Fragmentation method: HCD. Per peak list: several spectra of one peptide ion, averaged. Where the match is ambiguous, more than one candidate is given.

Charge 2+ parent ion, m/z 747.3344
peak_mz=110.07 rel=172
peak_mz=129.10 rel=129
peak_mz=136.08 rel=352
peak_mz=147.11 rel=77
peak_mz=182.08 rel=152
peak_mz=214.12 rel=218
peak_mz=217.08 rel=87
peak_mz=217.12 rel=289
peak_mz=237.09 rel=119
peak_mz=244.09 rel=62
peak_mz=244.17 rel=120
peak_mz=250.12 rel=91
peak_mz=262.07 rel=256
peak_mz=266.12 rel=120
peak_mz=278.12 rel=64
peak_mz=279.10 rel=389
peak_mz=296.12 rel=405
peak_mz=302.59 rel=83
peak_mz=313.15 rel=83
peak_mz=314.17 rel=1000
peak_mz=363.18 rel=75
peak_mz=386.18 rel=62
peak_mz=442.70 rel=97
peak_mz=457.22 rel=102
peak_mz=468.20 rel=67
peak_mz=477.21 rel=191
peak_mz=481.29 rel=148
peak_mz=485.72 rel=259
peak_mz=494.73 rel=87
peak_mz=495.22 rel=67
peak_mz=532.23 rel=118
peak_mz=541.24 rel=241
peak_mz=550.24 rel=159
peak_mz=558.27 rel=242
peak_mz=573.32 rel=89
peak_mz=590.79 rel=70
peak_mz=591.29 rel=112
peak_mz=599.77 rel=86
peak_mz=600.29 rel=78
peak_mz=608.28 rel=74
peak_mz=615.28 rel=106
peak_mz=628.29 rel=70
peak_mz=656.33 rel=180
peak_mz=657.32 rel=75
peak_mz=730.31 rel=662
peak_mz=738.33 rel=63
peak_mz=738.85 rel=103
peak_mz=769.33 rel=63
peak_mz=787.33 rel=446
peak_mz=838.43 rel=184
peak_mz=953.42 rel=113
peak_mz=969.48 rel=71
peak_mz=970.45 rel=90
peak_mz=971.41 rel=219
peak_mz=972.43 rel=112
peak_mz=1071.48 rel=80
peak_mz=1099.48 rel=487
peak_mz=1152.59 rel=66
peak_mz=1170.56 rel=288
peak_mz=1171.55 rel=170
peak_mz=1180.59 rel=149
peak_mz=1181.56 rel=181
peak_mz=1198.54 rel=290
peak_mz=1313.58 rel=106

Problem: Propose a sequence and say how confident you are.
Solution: NDRATGDGPSQVNY, 99%

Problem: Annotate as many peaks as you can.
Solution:
mz,ion
730.31,b7
1099.48,b11
787.33,b8
296.12,y2
279.10,y2-NH3
136.08,Y immonium
1198.54,b12
1170.56,a12
558.27,b5
541.24,b5-NH3
971.41,b10
214.12,int. VN
477.21,b10-H2O++
1171.55,a12 M+1
550.24,b11++
182.08,y1
953.42,b10-H2O
972.43,b10 M+1
615.28,b6
457.22,b4
442.70,b9++
599.77,b12++
313.15,int. PSQ
1071.48,a11
278.12,y2-H2O
769.33,b8-H2O
738.33,precursor-H2O++
386.18,b3

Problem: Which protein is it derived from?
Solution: LPS-assembly lipoprotein LptM (lptM, P0ADN6), residues 54 to 67.